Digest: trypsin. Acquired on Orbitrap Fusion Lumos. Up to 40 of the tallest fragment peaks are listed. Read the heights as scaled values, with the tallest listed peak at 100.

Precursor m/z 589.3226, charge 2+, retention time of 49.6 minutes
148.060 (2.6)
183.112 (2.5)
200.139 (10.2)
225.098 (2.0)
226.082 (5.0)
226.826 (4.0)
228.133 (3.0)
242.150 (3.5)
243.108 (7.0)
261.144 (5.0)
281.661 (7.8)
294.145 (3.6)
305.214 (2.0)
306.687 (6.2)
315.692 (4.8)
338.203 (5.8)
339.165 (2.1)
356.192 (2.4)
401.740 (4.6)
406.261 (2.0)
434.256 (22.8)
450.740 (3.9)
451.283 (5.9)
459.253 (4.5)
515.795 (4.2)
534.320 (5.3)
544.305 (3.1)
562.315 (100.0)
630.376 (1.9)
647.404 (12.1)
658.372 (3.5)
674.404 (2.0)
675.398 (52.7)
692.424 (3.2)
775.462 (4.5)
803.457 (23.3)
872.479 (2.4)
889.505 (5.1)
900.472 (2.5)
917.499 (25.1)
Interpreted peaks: 148.060: y(1)+ | 261.144: y(2)+ | 434.256: b(1)+ | 562.315: b(2)+ | 675.398: b(3)+ | 803.457: b(4)+ | 917.499: b(5)+ | 544.305: b(2)-H2O+ | 658.372: b(3)-NH3+ | 900.472: b(5)-NH3+ | 406.261: a(1)+ | 534.320: a(2)+ | 647.404: a(3)+ | 775.462: a(4)+ | 889.505: a(5)+ | 200.139: int(NI-CO) | 228.133: int(NI) | 242.150: int(QI) | 243.108: int(QN) | 356.192: int(IQN) | 305.214: tag ion
Best hit: [TMTpro]-EQIQNIE
Probability correct: 99%
Other possibilities: none found
Calculated mass: 1176.6311 Da
Cleavages seen: 6 of 6